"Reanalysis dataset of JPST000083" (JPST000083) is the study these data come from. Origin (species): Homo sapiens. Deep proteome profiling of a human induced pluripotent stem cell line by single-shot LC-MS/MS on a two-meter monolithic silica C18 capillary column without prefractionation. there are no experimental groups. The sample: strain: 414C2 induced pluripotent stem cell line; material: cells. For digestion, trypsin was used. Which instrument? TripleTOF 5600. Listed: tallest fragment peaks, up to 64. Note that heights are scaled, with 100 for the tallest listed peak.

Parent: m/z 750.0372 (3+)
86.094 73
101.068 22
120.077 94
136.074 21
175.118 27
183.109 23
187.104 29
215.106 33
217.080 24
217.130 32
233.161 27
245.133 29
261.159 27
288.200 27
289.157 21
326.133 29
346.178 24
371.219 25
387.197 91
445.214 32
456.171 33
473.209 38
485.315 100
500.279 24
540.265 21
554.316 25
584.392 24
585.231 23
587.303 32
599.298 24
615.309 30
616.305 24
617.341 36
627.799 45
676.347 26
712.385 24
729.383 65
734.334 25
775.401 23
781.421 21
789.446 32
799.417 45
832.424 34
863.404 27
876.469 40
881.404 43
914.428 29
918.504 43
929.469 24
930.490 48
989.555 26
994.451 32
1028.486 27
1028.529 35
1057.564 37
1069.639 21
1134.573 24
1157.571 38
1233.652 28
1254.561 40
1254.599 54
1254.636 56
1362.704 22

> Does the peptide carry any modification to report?
Yes. Reportable: carbamidomethylation on C3.

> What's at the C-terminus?
R = arginine.

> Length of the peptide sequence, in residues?
The peptide is 18 residues long.

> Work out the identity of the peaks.
86.094 [Imm-L/I]; 136.074 [Imm-Y]; 175.118 [y1]; 233.161 [a2]; 261.159 [b2]; 289.157 [y2]; 346.178 [internal-PTF]; 456.171 [internal-PEND]; 599.298 [y4]; 627.799 [y10²⁺]; 712.385 [y5]; 799.417 [y6]; 881.404 [b7]; 914.428 [y7]; 994.451 [b8]; 1028.486 [y8]; 1254.561 [y10]

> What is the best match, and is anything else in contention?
{"LFC[Carbamidomethyl]DPTFLPENDSLFYNR": "highly likely"}

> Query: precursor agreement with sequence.
Compared with the calculated m/z (750.0175), the error amounts to +26.3 ppm.

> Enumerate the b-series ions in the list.
b2, b7 and b8.

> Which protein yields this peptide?
Calpain-6 (CAPN6, Q9Y6Q1), residues 26 to 43.

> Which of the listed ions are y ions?
y1, y2, y4, y5, y6, y7, y8 and y10.